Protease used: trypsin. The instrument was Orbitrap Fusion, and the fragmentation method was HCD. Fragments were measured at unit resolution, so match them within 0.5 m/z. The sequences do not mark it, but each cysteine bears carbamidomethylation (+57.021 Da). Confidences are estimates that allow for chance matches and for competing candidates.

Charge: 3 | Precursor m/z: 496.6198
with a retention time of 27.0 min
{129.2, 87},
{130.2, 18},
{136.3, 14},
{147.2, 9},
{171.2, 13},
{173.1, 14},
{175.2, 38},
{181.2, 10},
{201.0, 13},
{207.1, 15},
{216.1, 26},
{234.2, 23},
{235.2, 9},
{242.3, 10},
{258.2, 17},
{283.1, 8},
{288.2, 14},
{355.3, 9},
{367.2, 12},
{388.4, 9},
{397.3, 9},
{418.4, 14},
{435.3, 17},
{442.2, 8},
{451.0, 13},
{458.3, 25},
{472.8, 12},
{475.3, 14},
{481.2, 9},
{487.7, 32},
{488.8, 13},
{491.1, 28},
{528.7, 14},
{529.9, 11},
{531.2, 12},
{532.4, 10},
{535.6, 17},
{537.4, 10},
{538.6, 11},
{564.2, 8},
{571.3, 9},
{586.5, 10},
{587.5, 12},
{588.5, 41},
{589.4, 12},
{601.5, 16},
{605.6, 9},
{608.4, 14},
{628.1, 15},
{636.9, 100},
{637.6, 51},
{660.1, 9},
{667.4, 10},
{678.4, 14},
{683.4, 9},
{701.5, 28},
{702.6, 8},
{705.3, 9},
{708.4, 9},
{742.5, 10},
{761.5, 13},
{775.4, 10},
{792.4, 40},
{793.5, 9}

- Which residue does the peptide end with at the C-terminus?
  Lysine (K).

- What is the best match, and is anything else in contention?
  SKADQEKLGIALSK
Posterior probability: 0.99

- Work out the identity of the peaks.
  129.2 is y1-H2O+ | 147.2 is y1+ | 216.1 is b2+ | 234.2 is y2+ | 418.4 is y4+ | 451.0 is b8++ | 571.3 is b11++ or y6-NH3+ | 588.5 is y6+ | 589.4 is y6+ iso1 | 601.5 is y11++ | 628.1 is b12++ or y12-H2O++ | 636.9 is y12++ | 701.5 is y7+ | 702.6 is y7+ iso1

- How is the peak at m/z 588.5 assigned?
  At m/z 588.5 the ion is y6+, which denotes the last 6 residues (GIALSK), charge 1+.

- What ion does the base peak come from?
  m/z 636.9, ion y12++, the last 12 residues (ADQEKLGIALSK), charge 2+.